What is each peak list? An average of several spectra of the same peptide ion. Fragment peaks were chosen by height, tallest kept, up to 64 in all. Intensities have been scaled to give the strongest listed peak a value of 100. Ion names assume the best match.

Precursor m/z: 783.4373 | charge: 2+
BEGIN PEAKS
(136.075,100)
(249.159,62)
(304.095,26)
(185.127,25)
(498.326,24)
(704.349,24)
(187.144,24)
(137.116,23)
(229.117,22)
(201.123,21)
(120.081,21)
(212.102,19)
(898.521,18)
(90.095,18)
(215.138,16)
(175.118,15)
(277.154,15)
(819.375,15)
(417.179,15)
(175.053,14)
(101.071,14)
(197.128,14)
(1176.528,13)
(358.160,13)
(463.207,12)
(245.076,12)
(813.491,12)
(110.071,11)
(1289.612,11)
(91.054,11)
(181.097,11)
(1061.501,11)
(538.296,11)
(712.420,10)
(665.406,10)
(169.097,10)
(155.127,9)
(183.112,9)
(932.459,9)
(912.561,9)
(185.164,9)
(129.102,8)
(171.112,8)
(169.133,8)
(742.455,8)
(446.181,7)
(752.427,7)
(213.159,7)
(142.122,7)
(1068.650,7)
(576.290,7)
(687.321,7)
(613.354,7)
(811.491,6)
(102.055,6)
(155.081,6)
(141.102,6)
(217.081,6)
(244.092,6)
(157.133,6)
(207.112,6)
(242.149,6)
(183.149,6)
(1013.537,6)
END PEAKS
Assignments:
* 101.071 = immonium Q
* 120.081 = immonium F
* 185.127 = y1
* 187.144 = a2
* 197.128 = b2-H2O
* 215.138 = b2
* 538.296 = y5
* 752.427 = y7
* 1013.537 = y9
Top candidate: TLAGPLNFTLPAGQR[+10.0083]
Estimated confidence: fairly high, 90%
Other candidates: none in contention
Mods: a heavy SILAC label on R15
Molecular formula: C64[13C]6H114N16[15N]4O20
Calculated monoisotopic mass: 1564.8601 Da
Matched intensity: 15%
Bonds covered: 5 of 14
From protein: Glutathione/L-cysteine transport system ATP-binding/permease protein CydD (cydD, P29018)
Position in protein: 364-378
Organism: Escherichia coli
Order not fixed by the main ion series: T1-L2, A3-L6, N7-F8, T9-L10, P11-Q14

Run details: In terms of species, the sample is from Escherichia coli. The fragmentation method was HCD.